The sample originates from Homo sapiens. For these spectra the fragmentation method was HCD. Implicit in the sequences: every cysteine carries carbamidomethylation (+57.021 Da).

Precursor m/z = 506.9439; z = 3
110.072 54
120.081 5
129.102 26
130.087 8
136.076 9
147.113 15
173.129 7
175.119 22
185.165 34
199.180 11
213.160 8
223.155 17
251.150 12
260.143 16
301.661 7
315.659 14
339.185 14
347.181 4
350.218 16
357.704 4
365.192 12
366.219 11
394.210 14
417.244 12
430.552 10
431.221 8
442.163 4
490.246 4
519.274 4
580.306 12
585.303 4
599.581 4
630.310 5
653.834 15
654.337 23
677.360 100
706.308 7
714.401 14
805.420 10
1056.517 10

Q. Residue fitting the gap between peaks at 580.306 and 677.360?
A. Delta = 97.054; match: proline (P) (residue mass 97.053).

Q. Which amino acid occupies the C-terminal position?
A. Arginine, symbol R.

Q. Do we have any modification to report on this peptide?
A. No, nothing to report.

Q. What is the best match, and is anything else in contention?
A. IVHINHQPYLER
How sure: very high, 99%

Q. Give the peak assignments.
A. y5 677.360, immonium H 110.072, a2 185.165, y10^2 13C 654.337, y1 175.119, internal HI-28 223.155, b3 350.218, y10^2 653.834, y6-18^2 394.210, b6 714.401, y5^2 339.185, y4 580.306, internal HI 251.150, internal HIN 365.192, y3 417.244, y6 805.420, y8 1056.517, immonium Y 136.076, b2 213.160, b6^2 357.704, y9^2 585.303